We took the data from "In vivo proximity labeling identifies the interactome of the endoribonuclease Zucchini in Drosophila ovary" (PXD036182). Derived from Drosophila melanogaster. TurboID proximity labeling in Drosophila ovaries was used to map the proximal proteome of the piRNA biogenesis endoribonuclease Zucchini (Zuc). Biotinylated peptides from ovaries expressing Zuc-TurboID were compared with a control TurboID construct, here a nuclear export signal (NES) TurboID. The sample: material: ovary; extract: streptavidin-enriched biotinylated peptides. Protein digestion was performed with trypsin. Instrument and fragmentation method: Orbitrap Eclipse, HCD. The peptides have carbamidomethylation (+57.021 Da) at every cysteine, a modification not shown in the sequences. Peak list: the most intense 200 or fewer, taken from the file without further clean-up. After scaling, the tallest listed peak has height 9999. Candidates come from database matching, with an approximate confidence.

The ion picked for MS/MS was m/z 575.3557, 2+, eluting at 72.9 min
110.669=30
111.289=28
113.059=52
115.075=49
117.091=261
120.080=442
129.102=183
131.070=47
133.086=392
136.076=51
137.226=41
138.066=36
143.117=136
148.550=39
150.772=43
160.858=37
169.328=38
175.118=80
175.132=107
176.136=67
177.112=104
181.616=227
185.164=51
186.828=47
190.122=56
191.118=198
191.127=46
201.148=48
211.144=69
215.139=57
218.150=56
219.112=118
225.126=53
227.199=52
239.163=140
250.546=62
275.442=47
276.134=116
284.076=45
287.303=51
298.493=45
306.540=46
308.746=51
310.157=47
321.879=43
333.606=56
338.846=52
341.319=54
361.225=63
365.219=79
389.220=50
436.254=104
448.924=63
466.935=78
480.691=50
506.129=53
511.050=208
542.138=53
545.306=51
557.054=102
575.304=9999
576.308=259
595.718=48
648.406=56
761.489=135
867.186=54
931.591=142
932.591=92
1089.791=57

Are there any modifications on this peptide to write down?
No, none.

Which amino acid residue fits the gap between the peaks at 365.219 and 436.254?
The difference is 71.035, which corresponds to alanine (A), residue mass 71.037.

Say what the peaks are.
[(218.150, "y2"), (365.219, "y3"), (436.254, "y4"), (648.406, "y6"), (761.489, "y7"), (931.591, "y9"), (219.112, "b2"), (276.134, "b3"), (389.220, "b4"), (129.102, "y1-H2O"), (191.118, "a2"), (361.225, "a4"), (120.080, "immonium F"), (932.591, "y9 M+1")]

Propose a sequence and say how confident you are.
  FAGILVLAFAK 99%

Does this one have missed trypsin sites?
No, none.

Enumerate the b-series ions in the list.
b2, b3 and b4.